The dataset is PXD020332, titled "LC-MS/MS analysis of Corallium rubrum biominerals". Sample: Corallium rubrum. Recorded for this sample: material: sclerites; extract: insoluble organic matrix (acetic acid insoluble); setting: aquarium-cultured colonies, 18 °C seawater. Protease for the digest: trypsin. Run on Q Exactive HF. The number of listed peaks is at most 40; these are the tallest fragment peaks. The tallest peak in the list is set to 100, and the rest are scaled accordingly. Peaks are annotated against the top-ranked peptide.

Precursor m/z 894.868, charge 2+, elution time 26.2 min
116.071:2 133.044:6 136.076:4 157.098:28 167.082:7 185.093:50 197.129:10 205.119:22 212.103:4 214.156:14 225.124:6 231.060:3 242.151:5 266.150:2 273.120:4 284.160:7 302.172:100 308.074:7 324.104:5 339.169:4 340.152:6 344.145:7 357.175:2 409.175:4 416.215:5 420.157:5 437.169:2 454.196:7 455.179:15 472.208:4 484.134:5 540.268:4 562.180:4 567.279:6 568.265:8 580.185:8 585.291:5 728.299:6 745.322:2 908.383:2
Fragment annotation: 205.119 -> y2; 302.172 -> y3; 416.215 -> y4; 242.151 -> b2; 357.175 -> b3; 472.208 -> b4; 585.291 -> b5; 745.322 -> b6; 908.383 -> b7; 284.160 -> y3-H2O; 225.124 -> b2-NH3; 339.169 -> b3-H2O; 340.152 -> b3-NH3; 454.196 -> b4-H2O; 455.179 -> b4-NH3; 567.279 -> b5-H2O; 568.265 -> b5-NH3; 728.299 -> b6-NH3; 214.156 -> a2; 157.098 -> int PS-CO; 167.082 -> int PS-H2O; 185.093 -> int PS; 212.103 -> int NP; 231.060 -> int DD; 273.120 -> int TGN; 308.074 -> int C(cam)M(ox); 324.104 -> int C(cam)Y; 344.145 -> int LDD; 420.157 -> int M(ox)TGN; 484.134 -> int C(cam)YC(cam); 133.044 -> imm. C(cam); 136.076 -> imm. Y
What it could be:
#1 QLDDLC(cam)YC(cam)M(ox)TGNPSV, probability 0.99
Formula: C72H113N19O28S3
Monoisotopic mass: 1787.7165 Da
Intensity explained: 91%
Bonds covered: 9 of 14
Source protein: Scleritin (I1VRM5)
Protein positions: 141-155
Precursor neutral mass: 1787.721 Da
Order not fixed by the main ion series: Q1-L2, C8-G11, S14-V15